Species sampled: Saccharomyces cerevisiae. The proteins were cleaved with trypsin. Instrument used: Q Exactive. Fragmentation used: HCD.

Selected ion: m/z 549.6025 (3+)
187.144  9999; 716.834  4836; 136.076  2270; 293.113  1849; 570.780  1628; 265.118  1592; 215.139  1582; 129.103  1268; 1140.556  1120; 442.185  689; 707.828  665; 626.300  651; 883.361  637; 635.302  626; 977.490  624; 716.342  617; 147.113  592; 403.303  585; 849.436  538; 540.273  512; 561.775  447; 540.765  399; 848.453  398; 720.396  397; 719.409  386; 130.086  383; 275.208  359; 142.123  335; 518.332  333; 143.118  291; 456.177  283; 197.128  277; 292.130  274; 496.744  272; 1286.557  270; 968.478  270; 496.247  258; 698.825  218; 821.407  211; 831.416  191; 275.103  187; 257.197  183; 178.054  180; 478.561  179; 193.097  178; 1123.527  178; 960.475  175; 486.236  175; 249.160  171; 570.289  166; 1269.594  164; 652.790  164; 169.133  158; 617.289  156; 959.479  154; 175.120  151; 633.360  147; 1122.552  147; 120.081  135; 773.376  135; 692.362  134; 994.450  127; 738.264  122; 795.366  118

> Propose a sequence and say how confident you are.
TIYEYQESN[Deamidated]DKKK
Match probability: 98%

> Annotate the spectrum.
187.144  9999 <a2+>; 716.834  4836 <y11++>; 136.076  2270 <imm Y>; 293.113  1849 <int. YE>; 570.780  1628 <y9++>; 265.118  1592 <int. YE-CO>; 215.139  1582 <b2+>; 129.103  1268 <y1-H2O+>; 1140.556  1120 <y9+>; 442.185  689 <?>; 707.828  665 <y11-H2O++>; 626.300  651 <y10-H2O++>; 883.361  637 <?>; 635.302  626 <y10++>; 977.490  624 <y8+>; 716.342  617 <?>; 147.113  592 <y1+>; 403.303  585 <y3+>; 849.436  538 <y7+>; 540.273  512 <?>; 561.775  447 <y9-H2O++>; 540.765  399 <?>; 848.453  398 <?>; 720.396  397 <y6+>; 719.409  386 <?>; 130.086  383 <y1-NH3+>; 275.208  359 <y2+>; 142.123  335 <?>; 518.332  333 <y4+>; 143.118  291 <?>; 456.177  283 <int. YEY>; 197.128  277 <b2-H2O+>; 292.130  274 <int. YQ>; 496.744  272 <?>; 1286.557  270 <?>; 968.478  270 <?>; 496.247  258 <?>; 698.825  218 <?>; 821.407  211 <?>; 831.416  191 <y7-H2O+>; 275.103  187 <int. YE-H2O>; 257.197  183 <y2-H2O+>; 178.054  180 <?>; 478.561  179 <?>; 193.097  178 <?>; 1123.527  178 <y9-NH3+>; 960.475  175 <y8-H2O+ isotope>; 486.236  175 <?>; 249.160  171 <?>; 570.289  166 <?>; 1269.594  164 <y10+>; 652.790  164 <?>; 169.133  158 <?>; 617.289  156 <?>; 959.479  154 <y8-H2O+>; 175.120  151 <?>; 633.360  147 <y5+>; 1122.552  147 <y9-H2O+>; 120.081  135 <?>; 773.376  135 <y12++>; 692.362  134 <?>; 994.450  127 <?>; 738.264  122 <?>; 795.366  118 <?>

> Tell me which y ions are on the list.
y1, y2, y3, y4, y5, y6, y7, y8, y9, y10, y11 and y12.